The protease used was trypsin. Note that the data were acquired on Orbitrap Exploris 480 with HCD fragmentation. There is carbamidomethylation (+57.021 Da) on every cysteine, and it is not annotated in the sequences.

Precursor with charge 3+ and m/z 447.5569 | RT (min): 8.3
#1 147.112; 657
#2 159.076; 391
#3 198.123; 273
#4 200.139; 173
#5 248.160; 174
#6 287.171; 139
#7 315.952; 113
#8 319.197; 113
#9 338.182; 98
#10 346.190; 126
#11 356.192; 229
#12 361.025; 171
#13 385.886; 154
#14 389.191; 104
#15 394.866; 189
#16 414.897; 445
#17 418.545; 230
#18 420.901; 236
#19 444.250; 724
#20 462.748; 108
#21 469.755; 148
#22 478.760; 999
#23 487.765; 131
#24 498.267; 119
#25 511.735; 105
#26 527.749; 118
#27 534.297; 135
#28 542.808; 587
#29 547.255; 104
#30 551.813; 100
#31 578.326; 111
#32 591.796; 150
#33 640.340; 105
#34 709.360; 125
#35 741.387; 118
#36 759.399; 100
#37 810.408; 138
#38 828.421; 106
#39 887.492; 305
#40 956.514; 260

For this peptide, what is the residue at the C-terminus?
That is lysine (K).

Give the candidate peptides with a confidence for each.
SAKS[Phospho]PVRSEATK, probability 0.99

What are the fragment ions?
478.760  y(9)-H3PO4^2
444.250  y(8)^2
147.112  y(1)
542.808  y(10)-H3PO4^2
414.897  prec-H3PO4^3
159.076  b(2)
887.492  y(8)
956.514  y(9)-H3PO4
418.545  y(11)^3
356.192  b(4)-H3PO4
394.866  y(10)^3
248.160  y(2)
200.139  int(AK)
591.796  y(10)^2
287.171  b(3)
346.190  y(6)^2
498.267  b(10)-H3PO4^2
527.749  y(9)^2
319.197  y(3)
578.326  y(11)-H3PO4^2
462.748  b(9)-H3PO4^2
511.735  b(9)^2
640.340  int(PVRSEA)
547.255  b(10)^2